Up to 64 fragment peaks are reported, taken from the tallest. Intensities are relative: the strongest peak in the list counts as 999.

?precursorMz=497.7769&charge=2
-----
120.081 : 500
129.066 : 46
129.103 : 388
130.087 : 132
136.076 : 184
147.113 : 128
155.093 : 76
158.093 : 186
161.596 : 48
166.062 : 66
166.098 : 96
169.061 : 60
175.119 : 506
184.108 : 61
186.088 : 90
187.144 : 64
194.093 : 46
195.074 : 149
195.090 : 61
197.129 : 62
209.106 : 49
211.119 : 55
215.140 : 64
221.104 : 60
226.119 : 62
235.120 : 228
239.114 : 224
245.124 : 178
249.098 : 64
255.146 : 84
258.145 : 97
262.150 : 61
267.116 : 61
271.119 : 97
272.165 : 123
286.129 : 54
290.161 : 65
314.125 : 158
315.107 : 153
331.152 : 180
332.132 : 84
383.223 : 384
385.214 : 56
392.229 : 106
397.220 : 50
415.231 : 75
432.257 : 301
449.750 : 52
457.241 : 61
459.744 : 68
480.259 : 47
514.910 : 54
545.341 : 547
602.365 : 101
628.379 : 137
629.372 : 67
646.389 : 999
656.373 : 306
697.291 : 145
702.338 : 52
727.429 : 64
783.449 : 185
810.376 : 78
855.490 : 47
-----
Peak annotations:
175.119  y1
262.150  y2
432.257  y4
545.341  y5
646.389  y6
783.449  y7
392.229  y7++
158.093  y1-NH3
245.124  y2-NH3
415.231  y4-NH3
628.379  y6-H2O
383.223  y7-H2O++
194.093  b2-H2O
195.074  b2-NH3
331.152  b3-H2O
332.132  b3-NH3
184.108  a2
187.144  int(TL-CO)
197.129  int(TL-H2O)
211.119  int(HT-CO)
215.140  int(TL)
221.104  int(HT-H2O)
235.120  int(PH)
239.114  int(HT)
258.145  int(GLS)
Plausible peptides: {"NPHTLGLSR": "99%"}
Modifications: none; Chemical formula: C42H71N15O13; Intensity explained: 55%; Bonds covered: 6 of 8; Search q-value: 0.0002; From protein: Zinc finger protein 703 (ZNF703, Q9H7S9); Position in protein: 536-544; Organism: Homo sapiens; Measured neutral mass: 993.539 Da; Residues the ladder does not order: N1-P2, G6-L7

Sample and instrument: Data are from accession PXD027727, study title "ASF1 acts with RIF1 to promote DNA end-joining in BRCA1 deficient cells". Taxonomy: Homo sapiens. Peptides were produced with trypsin as the protease. The peptide ions were fragmented by HCD; the mass spectrometer was Q Exactive HF.